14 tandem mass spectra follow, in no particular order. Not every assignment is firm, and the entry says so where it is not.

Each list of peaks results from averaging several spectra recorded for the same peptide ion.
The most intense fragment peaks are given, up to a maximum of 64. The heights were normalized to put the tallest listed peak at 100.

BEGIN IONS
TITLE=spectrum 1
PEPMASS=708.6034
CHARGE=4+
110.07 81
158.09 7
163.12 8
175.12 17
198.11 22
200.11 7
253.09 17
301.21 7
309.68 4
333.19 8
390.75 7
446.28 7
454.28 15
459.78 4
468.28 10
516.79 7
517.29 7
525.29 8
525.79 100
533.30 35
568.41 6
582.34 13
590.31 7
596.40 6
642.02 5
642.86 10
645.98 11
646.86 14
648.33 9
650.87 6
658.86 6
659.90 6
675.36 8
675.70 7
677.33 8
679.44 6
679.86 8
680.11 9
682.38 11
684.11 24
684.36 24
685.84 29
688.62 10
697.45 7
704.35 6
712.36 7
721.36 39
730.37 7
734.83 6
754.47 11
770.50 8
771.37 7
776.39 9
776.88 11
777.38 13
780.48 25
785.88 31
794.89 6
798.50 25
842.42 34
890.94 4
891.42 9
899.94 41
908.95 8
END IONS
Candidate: [iTRAQ4plex]-RPVVTTHDLEAPSRANS[Phospho]QDSLASR, 0.65 / [iTRAQ4plex]-RPVVTTHDLEAPS[Phospho]RANSQDSLASR, 0.35
Protein: Microtubule-associated protein 1S (Map1s, Q8C052)
Location: 446-469
Marked peaks, assuming the first:
  525.79 b(8)^2+
  110.07 immonium H
  899.94 y(17)-H3PO4^2+
  721.36 y(14)-H3PO4^2+
  533.30 y(5)
  842.42 y(16)-H3PO4^2+
  785.88 y(15)-H3PO4^2+
  685.84 y(13)-H3PO4^2+
  780.48 b(6)-H2O
  798.50 b(6)
  684.36 prec-H3PO4^4+ iso1
  684.11 prec-H3PO4^4+
  175.12 y(1)
  253.09 internal HD
  646.86 b(10)^2+
  582.34 b(9)^2+
  682.38 b(11)^2+
  468.28 b(7)^2+
  776.39 y(7)
  891.42 y(16)^2+
  648.33 y(6)
  770.50 a(6)
  333.19 y(3)
  517.29 b(8)-NH3^2+
  697.45 b(5)
  390.75 b(6)-H2O^2+
  446.28 y(4)
  301.21 b(1)
  516.79 b(8)-H2O^2+
  158.09 y(1)-NH3
  679.44 b(5)-H2O
  704.35 prec-NH3^4+
  568.41 a(4)
  596.40 b(4)
  734.83 y(13)^2+

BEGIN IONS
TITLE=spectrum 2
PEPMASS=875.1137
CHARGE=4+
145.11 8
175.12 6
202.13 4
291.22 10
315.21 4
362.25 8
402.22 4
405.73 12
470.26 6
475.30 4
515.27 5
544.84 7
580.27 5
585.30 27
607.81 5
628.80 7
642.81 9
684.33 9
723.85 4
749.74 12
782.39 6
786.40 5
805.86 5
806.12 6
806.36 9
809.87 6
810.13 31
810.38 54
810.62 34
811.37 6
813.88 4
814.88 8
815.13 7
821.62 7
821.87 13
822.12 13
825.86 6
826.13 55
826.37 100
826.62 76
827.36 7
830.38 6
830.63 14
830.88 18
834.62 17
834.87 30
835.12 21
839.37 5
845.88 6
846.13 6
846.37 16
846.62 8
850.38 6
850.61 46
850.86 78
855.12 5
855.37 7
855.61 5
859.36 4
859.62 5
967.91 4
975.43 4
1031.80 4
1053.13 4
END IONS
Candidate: [iTRAQ4plex]-GLM[Oxidation]AGGRPEGQYS[Phospho]EDEDT[Phospho]DTEEYREAK[iTRAQ4plex], 0.95
Calculated monoisotopic mass: 3496.4259 Da
Protein: Chaperone Ric-8A (Ric8a, Q3TIR3)
Location: 423-449
Residues whose order the peaks leave open: M3-R7, P8-E9, G10-Q11, Y12-T18, T20-E21, Y23-E25
Marked peaks:
  585.30 y(8)^2+
  405.73 y(5)^2+
  291.22 y(1)
  806.36 y(12)-H3PO4^2+
  642.81 y(9)^2+
  684.33 y(10)-H3PO4^2+
  145.11 intact tag
  362.25 y(2)
  470.26 y(6)^2+
  845.88 b(15)-H3PO4^2+
  515.27 b(9)^2+
  607.81 b(11)^2+
  786.40 b(7)-NH3
  202.13 b(1)
  315.21 b(2)
  402.22 b(7)^2+
  723.85 b(13)-H3PO4^2+
  967.91 b(17)-H3PO4^2+

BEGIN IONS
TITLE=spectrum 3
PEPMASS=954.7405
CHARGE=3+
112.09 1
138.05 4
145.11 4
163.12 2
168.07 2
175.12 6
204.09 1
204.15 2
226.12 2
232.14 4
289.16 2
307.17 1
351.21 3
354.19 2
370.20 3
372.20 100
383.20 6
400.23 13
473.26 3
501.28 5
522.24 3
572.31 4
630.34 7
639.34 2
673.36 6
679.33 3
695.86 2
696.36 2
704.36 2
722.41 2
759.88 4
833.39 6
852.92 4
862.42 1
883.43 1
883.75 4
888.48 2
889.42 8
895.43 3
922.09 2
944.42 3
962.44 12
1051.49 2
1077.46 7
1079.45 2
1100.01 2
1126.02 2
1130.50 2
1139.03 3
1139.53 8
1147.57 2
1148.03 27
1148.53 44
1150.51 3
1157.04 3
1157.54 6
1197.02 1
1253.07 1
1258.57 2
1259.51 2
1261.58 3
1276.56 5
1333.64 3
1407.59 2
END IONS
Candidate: [iTRAQ4plex]-SGT[Phospho]PPRPGS[Phospho]VTNMQADEC[Carbamidomethyl]TATPQR, 0.95
Calculated monoisotopic mass: 2861.1997 Da
Protein: Serine/arginine repetitive matrix protein 2 (Srrm2, Q8BTI8)
Location: 821-844
Residues whose order the peaks leave open: P4-N12, Q14-A15, P22-Q23
Marked peaks:
  372.20 b(3)-H3PO4
  1148.53 y(21)-H3PO4^2+ iso1
  1148.03 y(21)-H3PO4^2+
  400.23 y(3)
  962.44 y(8)
  1077.46 y(9)
  833.39 y(7)
  175.12 y(1)
  673.36 y(6)
  383.20 y(3)-NH3
  501.28 y(4)
  1276.56 y(11)
  145.11 intact tag
  232.14 b(1)
  572.31 y(5)
  944.42 y(8)-H2O
  351.21 internal PPR
  522.24 b(9)-H3PO4^2+
  679.33 b(12)-H3PO4^2+
  204.15 a(1)
  922.09 prec-H3PO4^3+
  226.12 internal PQ
  1407.59 y(12)
  289.16 b(2)
  1197.02 y(21)^2+
  112.09 immonium R-NH3

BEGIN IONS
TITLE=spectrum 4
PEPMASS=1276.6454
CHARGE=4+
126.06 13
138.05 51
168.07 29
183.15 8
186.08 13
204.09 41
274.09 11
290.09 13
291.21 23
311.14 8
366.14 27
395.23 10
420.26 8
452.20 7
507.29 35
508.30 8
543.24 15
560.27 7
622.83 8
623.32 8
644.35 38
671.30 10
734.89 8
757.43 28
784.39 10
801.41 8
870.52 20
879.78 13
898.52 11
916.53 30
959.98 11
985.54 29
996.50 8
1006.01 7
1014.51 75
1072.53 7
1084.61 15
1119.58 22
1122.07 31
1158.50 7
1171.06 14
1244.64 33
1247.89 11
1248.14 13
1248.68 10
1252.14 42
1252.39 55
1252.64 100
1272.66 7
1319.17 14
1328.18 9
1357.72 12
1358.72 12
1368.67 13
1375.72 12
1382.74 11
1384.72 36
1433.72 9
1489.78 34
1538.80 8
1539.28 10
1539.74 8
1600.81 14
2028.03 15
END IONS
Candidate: [iTRAQ4plex]-SK[iTRAQ4plex]ESTIPEES[Phospho]PNPDHPQVPTITLPLPGSSVDQLC[Carbamidomethyl]VDILHSEK[iTRAQ4plex], 0.40 / [iTRAQ4plex]-SK[iTRAQ4plex]ES[Phospho]TIPEESPNPDHPQVPTITLPLPGSSVDQLC[Carbamidomethyl]VDILHSEK[iTRAQ4plex], 0.30 / [iTRAQ4plex]-S[Phospho]K[iTRAQ4plex]ESTIPEESPNPDHPQVPTITLPLPGSSVDQLC[Carbamidomethyl]VDILHSEK[iTRAQ4plex], 0.15 / [iTRAQ4plex]-SK[iTRAQ4plex]EST[Phospho]IPEESPNPDHPQVPTITLPLPGSSVDQLC[Carbamidomethyl]VDILHSEK[iTRAQ4plex], 0.05
Protein: Inter alpha-trypsin inhibitor, heavy chain 4 (Itih4, A6X935)
Location: 728-769
Marked peaks, assuming the first:
  1252.64 prec-H3PO4^4+ iso2
  1014.51 y(17)^2+
  1252.39 prec-H3PO4^4+ iso1
  1252.14 prec-H3PO4^4+
  644.35 y(4)
  1384.72 b(23)-H3PO4^2+
  507.29 y(3)
  1489.78 b(25)-H3PO4^2+
  1244.64 y(9)
  1122.07 b(18)-H3PO4^2+
  916.53 b(6)-H2O
  985.54 y(7)
  757.43 y(5)
  291.21 y(1)
  1119.58 y(19)^2+
  870.52 y(6)
  1084.61 y(8)
  2028.03 y(17)
  543.24 internal PGSSVD
  1171.06 b(18)^2+
  1600.81 y(12)
  1358.72 b(10)-H3PO4
  1357.72 y(10)
  959.98 b(15)-H3PO4^2+
  1433.72 b(23)^2+
  1328.18 b(22)-H3PO4^2+
  508.30 y(3) iso1
  734.89 y(11)-NH3^2+
  420.26 y(2)
  623.32 y(9)^2+ iso1
  622.83 y(9)^2+
  1272.66 b(9)-NH3
  1072.53 b(17)-H3PO4^2+

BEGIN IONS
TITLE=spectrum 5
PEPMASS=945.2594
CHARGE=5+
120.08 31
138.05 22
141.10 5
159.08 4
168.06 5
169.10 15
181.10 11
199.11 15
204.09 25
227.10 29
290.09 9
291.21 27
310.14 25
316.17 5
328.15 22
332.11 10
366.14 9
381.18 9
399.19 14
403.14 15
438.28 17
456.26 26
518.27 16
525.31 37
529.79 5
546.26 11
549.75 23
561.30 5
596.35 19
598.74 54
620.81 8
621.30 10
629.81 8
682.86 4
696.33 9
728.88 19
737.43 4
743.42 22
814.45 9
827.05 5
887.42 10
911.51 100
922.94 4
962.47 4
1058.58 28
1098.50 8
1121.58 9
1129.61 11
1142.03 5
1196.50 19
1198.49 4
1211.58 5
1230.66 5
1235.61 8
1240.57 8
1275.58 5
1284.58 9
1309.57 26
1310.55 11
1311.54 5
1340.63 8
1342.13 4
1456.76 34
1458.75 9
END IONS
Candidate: [iTRAQ4plex]-HVMSDSS[Phospho]LDLPTVSGQHPPAAGSALASEDALPETAFPAFASFK[iTRAQ4plex], 0.30 / [iTRAQ4plex]-HVMSDS[Phospho]SLDLPTVSGQHPPAAGSALASEDALPETAFPAFASFK[iTRAQ4plex], 0.30 / [iTRAQ4plex]-HVMS[Phospho]DSSLDLPTVSGQHPPAAGSALASEDALPETAFPAFASFK[iTRAQ4plex], 0.25
Marked peaks, assuming the first:
  911.51 y(7)
  598.74 b(9)^2+
  525.31 y(3)
  1456.76 y(12)
  120.08 immonium F
  227.10 internal PE
  1058.58 y(8)
  291.21 y(1)
  1309.57 b(10)
  456.26 y(7)^2+
  310.14 internal PET-H2O
  549.75 b(9)-H3PO4^2+
  328.15 internal PET
  743.42 y(5)
  728.88 y(12)^2+
  596.35 y(4)
  438.28 y(2)
  403.14 internal ASED
  169.10 internal PA
  199.11 internal PT
  399.19 internal PETA
  546.26 internal PETAF
  1310.55 b(10) iso1
  181.10 internal PT-H2O
  1129.61 y(9)
  621.30 internal PAFASF
  332.11 internal SED
  696.33 b(5)-H2O
  814.45 y(6)
  1098.50 b(9)-H3PO4
  1340.63 b(25)^2+
  141.10 internal PA-CO
  1275.58 b(24)-NH3^2+
  1211.58 b(10)-H3PO4
  529.79 y(8)^2+
  1230.66 y(10)
  316.17 internal AFP
  1311.54 b(10) iso2
  159.08 internal SA

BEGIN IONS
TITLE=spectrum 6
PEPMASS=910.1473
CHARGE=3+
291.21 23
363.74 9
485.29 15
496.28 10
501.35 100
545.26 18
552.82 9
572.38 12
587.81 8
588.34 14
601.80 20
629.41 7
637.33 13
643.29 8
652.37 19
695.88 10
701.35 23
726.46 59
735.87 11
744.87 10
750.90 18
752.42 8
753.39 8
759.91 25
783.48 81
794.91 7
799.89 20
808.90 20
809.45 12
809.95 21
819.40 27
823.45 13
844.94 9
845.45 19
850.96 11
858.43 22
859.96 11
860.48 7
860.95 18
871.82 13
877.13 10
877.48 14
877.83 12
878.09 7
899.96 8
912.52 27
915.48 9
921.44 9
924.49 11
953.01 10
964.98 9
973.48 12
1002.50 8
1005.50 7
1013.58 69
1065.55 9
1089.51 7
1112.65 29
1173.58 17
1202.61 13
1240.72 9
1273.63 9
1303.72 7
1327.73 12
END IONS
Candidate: [iTRAQ4plex]-SPRPTS[Phospho]APAIAQSQVTEGPGAPIK[iTRAQ4plex], 0.55 / [iTRAQ4plex]-SPRPT[Phospho]SAPAIAQSQVTEGPGAPIK[iTRAQ4plex], 0.25 / [iTRAQ4plex]-S[Phospho]PRPTSAPAIAQSQVTEGPGAPIK[iTRAQ4plex], 0.15
Protein: Protein 4.1 (Epb41, P48193)
Location: 556-579
Marked peaks, assuming the first:
  501.35 y(3)
  783.48 y(7)
  1013.58 y(9)
  726.46 y(6)
  1112.65 y(10)
  912.52 y(8)
  759.91 b(14)-H3PO4^2+
  291.21 y(1)
  701.35 b(12)^2+
  858.43 b(15)^2+
  809.95 b(15)-H3PO4^2+ iso1
  808.90 b(14)^2+
  799.89 b(14)-H2O^2+
  601.80 b(10)^2+
  652.37 b(12)-H3PO4^2+
  545.26 b(9)^2+
  485.29 b(3)
  877.48 prec-H3PO4^3+
  588.34 b(11)-H3PO4^2+
  1202.61 b(10)
  637.33 b(11)^2+
  823.45 b(7)-H3PO4
  973.48 b(17)^2+
  809.45 b(15)-H3PO4^2+
  1327.73 y(12)
  572.38 y(4)
  735.87 b(13)-H2O^2+
  924.49 b(17)-H3PO4^2+
  859.96 b(16)-H3PO4^2+
  496.28 b(9)-H3PO4^2+
  744.87 b(13)^2+
  695.88 b(13)-H3PO4^2+
  953.01 b(18)-H3PO4^2+
  552.82 b(10)-H3PO4^2+
  1273.63 b(11)
  1065.55 b(21)-H3PO4^2+
  921.44 b(7)
  363.74 y(6)^2+
  1240.72 y(11)
  899.96 b(16)-H2O^2+
  752.42 b(6)-H3PO4
  629.41 y(5)
  1303.72 b(12)-H3PO4
  1089.51 b(9)

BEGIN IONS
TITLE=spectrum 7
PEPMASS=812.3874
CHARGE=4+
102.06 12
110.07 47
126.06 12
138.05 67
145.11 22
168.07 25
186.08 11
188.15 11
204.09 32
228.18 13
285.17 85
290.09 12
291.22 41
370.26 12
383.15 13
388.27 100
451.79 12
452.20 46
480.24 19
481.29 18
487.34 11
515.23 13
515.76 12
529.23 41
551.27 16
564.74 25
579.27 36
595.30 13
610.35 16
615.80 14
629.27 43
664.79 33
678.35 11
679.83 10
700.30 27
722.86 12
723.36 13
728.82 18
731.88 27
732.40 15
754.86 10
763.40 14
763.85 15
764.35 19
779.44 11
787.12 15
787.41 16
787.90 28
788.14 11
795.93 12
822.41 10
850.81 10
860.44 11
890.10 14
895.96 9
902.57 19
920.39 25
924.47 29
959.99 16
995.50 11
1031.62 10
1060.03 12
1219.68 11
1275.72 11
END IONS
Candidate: [iTRAQ4plex]-AS[Phospho]PVPEDHAEAAGAEQGGESTEGNAK[iTRAQ4plex]PK[iTRAQ4plex], 0.99
Calculated monoisotopic mass: 3245.5203 Da
Protein: Opioid growth factor receptor-like protein 1 (Ogfrl1, Q8VE52)
Location: 64-91
Residues whose order the peaks leave open: A1-S2, P3-V4, P5-D7, G17-E19, S20-T21, G23-K26
Marked peaks:
  388.27 y(2)
  285.17 b(2)-H3PO4
  110.07 immonium H
  452.20 a(3)
  629.27 b(10)^2+
  291.22 y(1)
  529.23 b(8)^2+
  579.27 b(4)
  664.79 b(11)^2+
  924.47 y(16)^2+
  787.90 prec-H3PO4^4+
  700.30 b(12)^2+
  731.88 y(12)^2+
  564.74 b(9)^2+
  920.39 b(7)
  145.11 intact tag
  902.57 y(6)
  480.24 b(8)-H3PO4^2+
  764.35 b(14)^2+
  728.82 b(13)^2+
  481.29 b(4)-H3PO4
  787.41 y(13)-NH3^2+
  551.27 a(4)
  610.35 y(9)^2+
  959.99 y(17)^2+
  732.40 y(12)^2+ iso1
  615.80 b(11)-H3PO4^2+
  890.10 y(24)^3+
  383.15 b(2)
  795.93 y(13)^2+
  370.26 y(2)-H2O
  515.76 b(9)-H3PO4^2+
  1060.03 y(19)^2+
  102.06 immonium E
  451.79 y(6)^2+
  995.50 y(18)^2+
  1219.68 y(9)
  788.14 prec-H3PO4^4+ iso1
  188.15 a(1)
  860.44 y(14)^2+
  822.41 b(7)-H3PO4
  679.83 b(13)-H3PO4^2+
  1031.62 y(7)
  895.96 y(15)^2+

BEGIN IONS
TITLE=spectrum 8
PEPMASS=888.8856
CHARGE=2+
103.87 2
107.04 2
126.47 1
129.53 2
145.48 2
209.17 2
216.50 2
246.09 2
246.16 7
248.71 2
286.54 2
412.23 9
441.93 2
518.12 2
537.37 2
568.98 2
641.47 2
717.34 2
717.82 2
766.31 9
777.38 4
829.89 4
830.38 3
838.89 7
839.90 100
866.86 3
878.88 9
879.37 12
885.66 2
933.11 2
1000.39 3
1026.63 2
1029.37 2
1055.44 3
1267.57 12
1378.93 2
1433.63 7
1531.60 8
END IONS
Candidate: [iTRAQ4plex]-TPS[Phospho]PDYDLYYYR, 0.90
Calculated monoisotopic mass: 1775.7566 Da
Protein: Titin (Ttn, A2ASS6)
Location: 33859-33870
Residues whose order the peaks leave open: P2-S3, P4-D7, L8-R12
Marked peaks:
  839.90 prec-H3PO4^2+
  1267.57 y(9)
  766.31 y(11)^2+
  412.23 b(3)-H3PO4
  1531.60 y(11)
  1433.63 y(11)-H3PO4
  246.16 b(1)
  777.38 y(5)
  1000.39 b(7)
  717.34 y(11)-H3PO4^2+

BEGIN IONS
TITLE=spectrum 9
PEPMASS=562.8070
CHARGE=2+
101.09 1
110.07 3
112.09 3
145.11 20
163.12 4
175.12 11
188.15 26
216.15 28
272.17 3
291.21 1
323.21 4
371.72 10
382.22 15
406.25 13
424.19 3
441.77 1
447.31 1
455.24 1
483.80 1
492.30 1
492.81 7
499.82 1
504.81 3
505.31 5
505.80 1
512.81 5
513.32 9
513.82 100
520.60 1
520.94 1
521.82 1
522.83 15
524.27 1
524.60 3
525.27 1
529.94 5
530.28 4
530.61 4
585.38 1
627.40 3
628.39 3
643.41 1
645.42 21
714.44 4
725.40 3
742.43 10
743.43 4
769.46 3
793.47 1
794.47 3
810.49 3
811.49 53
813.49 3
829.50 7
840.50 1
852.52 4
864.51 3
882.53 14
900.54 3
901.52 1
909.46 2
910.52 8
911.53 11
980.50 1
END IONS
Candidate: [iTRAQ4plex]-APS[Phospho]PTK[iTRAQ4plex]R, 0.99
Calculated monoisotopic mass: 1123.5994 Da
Protein: RNA-binding protein with serine-rich domain 1 (Rnps1, Q99M28)
Location: 25-31
Residues whose order the peaks leave open: P2-S3, P4-T5
Marked peaks:
  513.82 prec-H3PO4^2+
  811.49 y(6)-H3PO4
  216.15 b(1)
  188.15 a(1)
  645.42 y(4)
  145.11 intact tag
  382.22 b(3)-H3PO4
  406.25 y(6)-H3PO4^2+
  175.12 y(1)
  852.52 b(6)-H3PO4
  714.44 y(5)-H3PO4
  323.21 y(4)^2+
  627.40 y(4)-H2O
  628.39 y(4)-NH3
  112.09 immonium R-NH3
  909.46 y(6)
  455.24 y(6)^2+
  447.31 y(2)

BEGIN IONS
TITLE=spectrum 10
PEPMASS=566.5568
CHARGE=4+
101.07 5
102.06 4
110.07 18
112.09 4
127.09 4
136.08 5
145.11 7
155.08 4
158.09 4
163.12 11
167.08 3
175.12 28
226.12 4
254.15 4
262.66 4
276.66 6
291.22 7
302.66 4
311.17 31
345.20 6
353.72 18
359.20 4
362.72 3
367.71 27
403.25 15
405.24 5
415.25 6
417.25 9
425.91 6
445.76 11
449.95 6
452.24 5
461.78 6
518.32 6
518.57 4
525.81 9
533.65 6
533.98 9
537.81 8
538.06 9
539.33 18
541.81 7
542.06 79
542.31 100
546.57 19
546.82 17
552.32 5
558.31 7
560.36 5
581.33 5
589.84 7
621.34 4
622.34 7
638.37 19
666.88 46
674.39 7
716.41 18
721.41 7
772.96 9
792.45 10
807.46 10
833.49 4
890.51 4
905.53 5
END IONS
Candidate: [iTRAQ4plex]-NRHS[Phospho]LVGPQQIGGRPAPVR, 0.99
Calculated monoisotopic mass: 2262.1981 Da
Protein: SH3KBP1-binding protein 1 (Shkbp1, Q6P7W2)
Location: 141-159
Residues whose order the peaks leave open: N1-R2, G12-R14, P15-V18
Marked peaks:
  542.31 prec-H3PO4^4+ iso1
  542.06 prec-H3PO4^4+
  666.88 y(13)^2+
  175.12 y(1)
  367.71 b(5)-H3PO4^2+
  638.37 y(12)^2+
  110.07 immonium H
  716.41 y(14)^2+
  539.33 y(5)
  445.76 b(7)-H3PO4^2+
  792.45 y(8)-NH3
  807.46 y(16)-H3PO4^2+
  525.81 y(10)^2+
  417.25 b(6)-H3PO4^2+
  772.96 y(15)^2+
  622.34 b(10)-H3PO4^2+
  145.11 intact tag
  558.31 b(9)-H3PO4^2+
  589.84 y(11)^2+
  425.91 y(12)^3+
  461.78 y(9)^2+
  415.25 b(2)
  276.66 b(3)^2+
  101.07 immonium Q
  405.24 y(8)^2+
  581.33 y(11)-NH3^2+
  905.53 y(9)-NH3
  552.32 b(3)
  621.34 b(4)-H3PO4
  112.09 immonium R-NH3
  890.51 b(7)-H3PO4
  155.08 internal GP
  226.12 internal PQ
  254.15 internal VGP
  127.09 internal GP-CO
  833.49 b(6)-H3PO4
  158.09 y(1)-NH3

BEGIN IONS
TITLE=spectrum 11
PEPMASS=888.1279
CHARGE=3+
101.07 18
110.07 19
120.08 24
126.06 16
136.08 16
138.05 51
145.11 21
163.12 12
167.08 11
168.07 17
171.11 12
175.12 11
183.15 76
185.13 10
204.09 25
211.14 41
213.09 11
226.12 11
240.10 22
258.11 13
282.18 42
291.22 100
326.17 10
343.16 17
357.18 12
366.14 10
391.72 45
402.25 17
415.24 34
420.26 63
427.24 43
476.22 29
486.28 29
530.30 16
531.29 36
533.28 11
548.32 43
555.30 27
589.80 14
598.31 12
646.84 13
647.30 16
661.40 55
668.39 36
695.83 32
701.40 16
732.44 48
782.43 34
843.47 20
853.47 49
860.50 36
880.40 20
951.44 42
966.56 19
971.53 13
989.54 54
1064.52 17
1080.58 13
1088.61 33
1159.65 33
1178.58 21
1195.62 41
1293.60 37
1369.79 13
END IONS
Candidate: [iTRAQ4plex]-AAQAS[Phospho]LNALNDPIAVEQALQEK[iTRAQ4plex], 0.99
Calculated monoisotopic mass: 2661.3618 Da
Residues whose order the peaks leave open: A1-Q3, S5-N7, N10-D11, P12-I13
Marked peaks:
  291.22 y(1)
  183.15 internal PI-CO
  420.26 y(2)
  661.40 y(4)
  989.54 y(7)
  853.47 b(8)-H3PO4
  732.44 y(5)
  548.32 y(3)
  951.44 b(8)
  282.18 internal PIA
  1195.62 b(11)-H3PO4
  211.14 internal PI
  1293.60 b(11)
  531.29 y(3)-NH3
  860.50 y(6)
  668.39 b(6)-H3PO4
  415.24 b(3)
  782.43 b(7)-H3PO4
  1159.65 y(9)
  1088.61 y(8)
  486.28 b(4)
  555.30 b(5)-H3PO4
  240.10 internal EQ-H2O
  145.11 intact tag
  880.40 b(7)
  843.47 y(6)-NH3
  966.56 b(9)-H3PO4
  101.07 immonium Q
  343.16 internal LND
  402.25 y(2)-H2O
  1064.52 b(9)
  530.30 y(3)-H2O
  1080.58 b(10)-H3PO4
  258.11 internal EQ
  1369.79 y(11)
  971.53 y(7)-H2O
  171.11 internal AV
  357.18 internal VEQ
  213.09 internal DP
  326.17 internal DPI
  185.13 internal AL

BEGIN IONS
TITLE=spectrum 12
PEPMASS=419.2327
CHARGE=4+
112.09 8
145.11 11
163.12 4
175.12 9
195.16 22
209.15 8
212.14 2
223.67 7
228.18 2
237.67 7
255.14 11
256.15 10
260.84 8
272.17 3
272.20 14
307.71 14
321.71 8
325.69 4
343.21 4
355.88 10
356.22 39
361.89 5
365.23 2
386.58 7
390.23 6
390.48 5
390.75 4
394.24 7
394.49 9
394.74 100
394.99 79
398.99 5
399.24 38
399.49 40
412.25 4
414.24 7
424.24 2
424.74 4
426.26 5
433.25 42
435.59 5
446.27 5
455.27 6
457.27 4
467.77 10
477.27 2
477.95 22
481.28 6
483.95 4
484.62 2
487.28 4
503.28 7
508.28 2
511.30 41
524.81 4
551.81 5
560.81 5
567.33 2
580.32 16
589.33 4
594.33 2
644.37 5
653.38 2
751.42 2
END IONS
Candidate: [iTRAQ4plex]-K[iTRAQ4plex]GPAS[Phospho]PTRPAAPR, 0.99
Calculated monoisotopic mass: 1672.9018 Da
Residues whose order the peaks leave open: P3-A4, P6-R8
Marked peaks:
  394.74 prec-H3PO4^4+
  394.99 prec-H3PO4^4+ iso1
  433.25 y(8)^2+
  511.30 y(5)
  356.22 b(5)-H3PO4^2+
  580.32 y(12)-H3PO4^2+
  145.11 intact tag
  255.14 y(2)-NH3
  467.77 y(9)-H3PO4^2+
  256.15 y(5)^2+
  175.12 y(1)
  321.71 b(4)^2+
  209.15 b(1)^2+
  112.09 immonium R-NH3
  414.24 y(4)
  503.28 y(10)-H3PO4^2+
  237.67 b(2)^2+
  455.27 b(7)-H3PO4^2+
  551.81 y(11)-H3PO4^2+
  325.69 y(6)-NH3^2+
  343.21 y(3)
  424.74 y(8)-NH3^2+
  272.17 y(2)
  594.33 internal PTRPAA
  751.42 y(7)-NH3
  424.24 y(8)-H2O^2+

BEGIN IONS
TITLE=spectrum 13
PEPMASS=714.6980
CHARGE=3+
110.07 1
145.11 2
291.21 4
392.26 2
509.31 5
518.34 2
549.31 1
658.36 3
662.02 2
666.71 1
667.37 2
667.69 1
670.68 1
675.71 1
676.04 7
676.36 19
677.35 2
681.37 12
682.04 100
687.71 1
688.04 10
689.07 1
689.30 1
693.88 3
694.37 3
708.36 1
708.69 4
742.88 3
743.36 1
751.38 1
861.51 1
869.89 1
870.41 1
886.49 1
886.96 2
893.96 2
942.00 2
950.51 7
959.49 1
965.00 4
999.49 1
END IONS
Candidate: [iTRAQ4plex]-LERDS[Phospho]NADRETINLK[iTRAQ4plex], 0.95
Calculated monoisotopic mass: 2141.0721 Da
Protein: T-lymphocyte activation antigen CD86 (Cd86, P42082)
Location: 281-295
Residues whose order the peaks leave open: L1-D4, S5-D8, E10-I12
Marked peaks:
  682.04 prec-H3PO4^3+
  509.31 y(7)^2+
  291.21 y(1)
  708.69 prec-H2O^3+
  658.36 b(4)
  693.88 y(11)-H3PO4^2+
  694.37 y(11)-H3PO4^2+ iso1
  742.88 y(11)^2+
  145.11 intact tag
  518.34 y(3)
  893.96 y(14)-H3PO4^2+
  751.38 y(12)-H3PO4^2+
  861.51 y(6)
  869.89 b(13)^2+

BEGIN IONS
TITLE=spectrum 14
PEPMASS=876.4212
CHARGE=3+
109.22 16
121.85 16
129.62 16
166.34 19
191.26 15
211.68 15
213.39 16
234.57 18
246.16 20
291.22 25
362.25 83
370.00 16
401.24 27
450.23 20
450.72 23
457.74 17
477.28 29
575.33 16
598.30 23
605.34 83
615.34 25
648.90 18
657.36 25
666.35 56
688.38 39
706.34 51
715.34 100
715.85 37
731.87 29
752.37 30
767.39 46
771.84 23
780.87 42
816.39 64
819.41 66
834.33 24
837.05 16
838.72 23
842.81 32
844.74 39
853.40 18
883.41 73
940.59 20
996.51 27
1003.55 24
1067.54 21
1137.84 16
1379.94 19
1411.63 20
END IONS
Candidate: [iTRAQ4plex]-K[iTRAQ4plex]SS[Phospho]LDLNSSEMAIMM[Oxidation]GADAK[iTRAQ4plex], 0.60 / [iTRAQ4plex]-K[iTRAQ4plex]S[Phospho]SLDLNSSEMAIMM[Oxidation]GADAK[iTRAQ4plex], 0.35
Protein: DENN domain-containing protein 4C (Dennd4c, A6H8H2)
Location: 1056-1075
Marked peaks, assuming the first:
  715.34 b(10)^2+
  605.34 y(5)
  362.25 y(2)
  883.41 y(7)
  819.41 y(7)-CH4SO
  816.39 b(12)^2+
  666.35 b(10)-H3PO4^2+
  706.34 b(10)-H2O^2+
  767.39 b(4)-NH3
  780.87 b(11)^2+
  688.38 y(6)-CH4SO
  715.85 b(10)^2+ iso1
  752.37 y(6)
  731.87 b(11)-H3PO4^2+
  477.28 y(3)
  401.24 b(5)-H3PO4^2+
  996.51 y(8)
  291.22 y(1)
  1003.55 y(9)-CH4SO
  598.30 b(8)-H2O^2+
  1067.54 y(9)
  450.23 b(5)^2+

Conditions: Species: Mus musculus. The peptide ions were fragmented by HCD.